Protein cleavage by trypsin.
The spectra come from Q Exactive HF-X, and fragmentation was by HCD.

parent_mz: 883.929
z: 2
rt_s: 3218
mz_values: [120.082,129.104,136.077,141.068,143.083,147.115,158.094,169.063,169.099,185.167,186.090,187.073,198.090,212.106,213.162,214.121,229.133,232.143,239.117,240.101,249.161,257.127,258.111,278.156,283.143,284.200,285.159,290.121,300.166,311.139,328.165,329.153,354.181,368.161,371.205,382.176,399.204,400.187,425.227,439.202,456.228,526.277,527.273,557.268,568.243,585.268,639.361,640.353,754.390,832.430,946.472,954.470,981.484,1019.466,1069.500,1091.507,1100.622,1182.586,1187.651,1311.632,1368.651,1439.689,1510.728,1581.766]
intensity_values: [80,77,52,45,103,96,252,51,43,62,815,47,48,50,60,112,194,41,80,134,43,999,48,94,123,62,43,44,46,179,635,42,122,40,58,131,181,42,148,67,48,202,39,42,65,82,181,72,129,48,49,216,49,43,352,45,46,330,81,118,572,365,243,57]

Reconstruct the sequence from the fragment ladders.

For the precursor at m/z 883.929 in charge state 2+, the neutral mass is 1765.843 Da.

y series, read from the C-terminus, beginning at water plus a proton (19.018):
y1 147.115: +128.097 = K
y2 278.156: +131.041 = M
y3 425.227: +147.071 = F
y4 526.277: +101.050 = T
y5 639.361: +113.084 = L/I
y6 754.390: +115.029 = D
y8 954.470: +200.080 = a gap that could be A + E, or C + P
y9 1069.500: +115.030 = D
y10 1182.586: +113.086 = L/I
y11 1311.632: +129.046 = E
y12 1368.651: +57.019 = G
y13 1439.689: +71.038 = A
y14 1510.728: +71.039 = A
y15 1581.766: +71.038 = A
From: last y ion; to: whole peptide (MH+); difference: 185.08 = a gap that could be A + N, or G + Q

b ions read from the N-terminal end; the starting point is a proton (1.007):
b2 186.090: +185.083 = a gap that could be A + N, or G + Q
b3 257.127: +71.037 = A
b4 328.165: +71.038 = A
b5 399.204: +71.039 = A
b6 456.228: +57.024 = G
b7 585.268: +129.040 = E

What the steps support is <gap 185.083>AAAGELD<gap 200.080>DLTFMK; they leave the rest open. Leu and Ile weigh the same, so both are written L.

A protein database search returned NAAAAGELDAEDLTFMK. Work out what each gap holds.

185.083 = NA (calculated 185.080)
200.080 = AE (calculated 200.080)
Whole peptide: calculated 1765.819 Da, measured 1765.843.

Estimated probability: 0.99
Peak annotations:
147.115  y1
278.156  y2
425.227  y3
526.277  y4
639.361  y5
754.390  y6
954.470  y8
1069.500  y9
1182.586  y10
1311.632  y11
1368.651  y12
1439.689  y13
1510.728  y14
1581.766  y15
186.090  b2
257.127  b3
328.165  b4
399.204  b5
456.228  b6
585.268  b7
129.104  y1-H2O
169.063  b2-NH3
239.117  b3-H2O
240.101  b3-NH3
311.139  b4-NH3
382.176  b5-NH3
439.202  b6-NH3
568.243  b7-NH3
158.094  a2
229.133  a3
143.083  internal-AA
187.073  internal-GE
214.121  internal-AAA
258.111  internal-AGE
285.159  internal-AAAA
120.082  Imm-F